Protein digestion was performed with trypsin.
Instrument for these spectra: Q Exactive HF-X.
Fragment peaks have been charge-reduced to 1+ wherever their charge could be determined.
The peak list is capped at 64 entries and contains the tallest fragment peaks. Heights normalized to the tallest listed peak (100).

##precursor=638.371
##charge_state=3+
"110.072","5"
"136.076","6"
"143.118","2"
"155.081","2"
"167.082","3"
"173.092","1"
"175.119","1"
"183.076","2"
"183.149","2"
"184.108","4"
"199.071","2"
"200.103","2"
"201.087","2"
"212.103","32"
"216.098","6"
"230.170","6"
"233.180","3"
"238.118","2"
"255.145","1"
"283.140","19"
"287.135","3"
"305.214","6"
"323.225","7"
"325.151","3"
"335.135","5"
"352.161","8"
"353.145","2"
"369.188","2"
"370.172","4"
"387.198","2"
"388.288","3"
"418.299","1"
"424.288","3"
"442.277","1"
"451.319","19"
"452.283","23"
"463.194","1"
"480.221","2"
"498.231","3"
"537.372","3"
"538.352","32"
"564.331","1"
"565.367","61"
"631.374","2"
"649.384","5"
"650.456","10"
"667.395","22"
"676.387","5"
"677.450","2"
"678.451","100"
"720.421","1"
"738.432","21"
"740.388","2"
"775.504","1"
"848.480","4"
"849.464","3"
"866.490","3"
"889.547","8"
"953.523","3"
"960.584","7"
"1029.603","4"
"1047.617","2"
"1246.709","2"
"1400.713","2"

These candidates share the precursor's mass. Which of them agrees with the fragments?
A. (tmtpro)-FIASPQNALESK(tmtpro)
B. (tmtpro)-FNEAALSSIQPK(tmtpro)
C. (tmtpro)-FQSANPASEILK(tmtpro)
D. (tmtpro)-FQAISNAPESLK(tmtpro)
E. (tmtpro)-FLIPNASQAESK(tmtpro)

(tmtpro)-FLIPNASQAESK(tmtpro), labeled E.

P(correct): 99%
Assigned peaks:
y1	451.319
y2	538.352
y3	667.395
y4	738.432
y5	866.490
y6	953.523
b1	452.283
b2	565.367
b3	678.451
b4	775.504
b5	889.547
b6	960.584
b7	1047.617
b9	1246.709
y3-H2O	649.384
y4-H2O	720.421
y5-H2O	848.480
y5-NH3	849.464
b7-H2O	1029.603
a1	424.288
a2	537.372
a3	650.456
int. AE-CO	173.092
int. AE-H2O	183.076
int. PN-CO	184.108
int. QA	200.103
int. AE	201.087
int. PN	212.103
int. SQ	216.098
int. PNA	283.140
int. ASQ	287.135
int. PNAS	370.172
int. PNASQ	498.231
tag ion	305.214